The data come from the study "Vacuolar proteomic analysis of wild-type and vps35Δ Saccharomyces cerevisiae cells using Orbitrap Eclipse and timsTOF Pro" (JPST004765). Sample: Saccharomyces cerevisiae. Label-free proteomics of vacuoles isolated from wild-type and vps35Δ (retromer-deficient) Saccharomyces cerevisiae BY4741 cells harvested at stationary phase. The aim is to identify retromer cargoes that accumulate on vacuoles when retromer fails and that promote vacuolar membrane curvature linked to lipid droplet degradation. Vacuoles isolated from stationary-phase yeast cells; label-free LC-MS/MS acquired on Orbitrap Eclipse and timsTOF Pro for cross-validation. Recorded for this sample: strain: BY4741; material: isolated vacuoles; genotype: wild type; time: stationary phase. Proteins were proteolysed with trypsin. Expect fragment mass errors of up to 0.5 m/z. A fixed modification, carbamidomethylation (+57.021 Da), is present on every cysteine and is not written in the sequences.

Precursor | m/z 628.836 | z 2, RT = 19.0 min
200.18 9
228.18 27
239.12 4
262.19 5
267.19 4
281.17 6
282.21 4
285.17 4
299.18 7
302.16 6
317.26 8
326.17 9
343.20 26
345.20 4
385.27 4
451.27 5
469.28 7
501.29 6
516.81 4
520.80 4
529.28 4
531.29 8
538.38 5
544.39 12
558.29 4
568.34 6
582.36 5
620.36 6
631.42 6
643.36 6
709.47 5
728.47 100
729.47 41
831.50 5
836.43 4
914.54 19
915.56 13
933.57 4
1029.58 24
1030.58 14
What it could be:
#1 NIDWPSNIGIK: 99%
Mods: none
Formula: C57H89N15O17
Explained intensity: 73%
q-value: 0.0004
Protein: Peroxisomal membrane protein PEX17 (PEX17, P40155)
Position in protein: 10-20
Measured neutral mass: 1255.657 Da
Stretches of unproven order: N1-I2, N7-I8, G9-K11
Peak identities:
a2 200.18
b2 228.18
y3-H2O 299.18
y3 317.26
b3-NH3 326.17
b3 343.20
a4 501.29
b4 529.28
y5 544.39
y6 631.42
y7 728.47
y7 iso1 729.47
y8 914.54
y8 iso1 915.56
y9 1029.58
y9 iso1 1030.58